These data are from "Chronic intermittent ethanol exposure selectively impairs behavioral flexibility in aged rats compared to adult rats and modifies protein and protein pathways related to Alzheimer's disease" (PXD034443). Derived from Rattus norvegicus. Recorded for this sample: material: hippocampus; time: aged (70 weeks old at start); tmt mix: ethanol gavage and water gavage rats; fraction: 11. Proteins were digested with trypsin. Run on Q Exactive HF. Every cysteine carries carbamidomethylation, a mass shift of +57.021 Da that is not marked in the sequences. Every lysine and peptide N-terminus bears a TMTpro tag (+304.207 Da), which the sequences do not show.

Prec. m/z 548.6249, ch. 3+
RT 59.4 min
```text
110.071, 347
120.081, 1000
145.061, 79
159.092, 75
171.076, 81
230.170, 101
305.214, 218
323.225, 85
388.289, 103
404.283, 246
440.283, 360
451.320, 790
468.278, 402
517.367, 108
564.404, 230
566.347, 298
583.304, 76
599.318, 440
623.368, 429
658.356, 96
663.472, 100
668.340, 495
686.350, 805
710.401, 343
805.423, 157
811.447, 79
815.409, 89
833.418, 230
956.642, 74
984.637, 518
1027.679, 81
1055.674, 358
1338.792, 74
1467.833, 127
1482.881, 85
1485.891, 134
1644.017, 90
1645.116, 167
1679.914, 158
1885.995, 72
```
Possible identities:
* YMSFTSGDK, 99%
Mass error: +0.4 ppm
Share of listed intensity explained: 64%
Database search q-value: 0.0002
Organism: Rattus norvegicus
Order taken from the database: none
Peak assignments:
```text
110.071, 347 ?
120.081, 1000 immonium F
145.061, 79 int. SG
159.092, 75 ?
171.076, 81 ?
230.170, 101 ?
305.214, 218 intact tag
323.225, 85 ?
388.289, 103 ?
404.283, 246 ?
440.283, 360 a1
451.320, 790 y1
468.278, 402 b1
517.367, 108 ?
564.404, 230 ?
566.347, 298 y2
583.304, 76 ?
599.318, 440 b2
623.368, 429 y3
658.356, 96 a3
663.472, 100 ?
668.340, 495 b3-H2O
686.350, 805 b3
710.401, 343 y4
805.423, 157 a4
811.447, 79 y5
815.409, 89 b4-H2O
833.418, 230 b4
956.642, 74 ?
984.637, 518 ?
1027.679, 81 ?
1055.674, 358 ?
1338.792, 74 ?
1467.833, 127 ?
1482.881, 85 ?
1485.891, 134 ?
1644.017, 90 ?
1645.116, 167 ?
1679.914, 158 ?
1885.995, 72 ?
```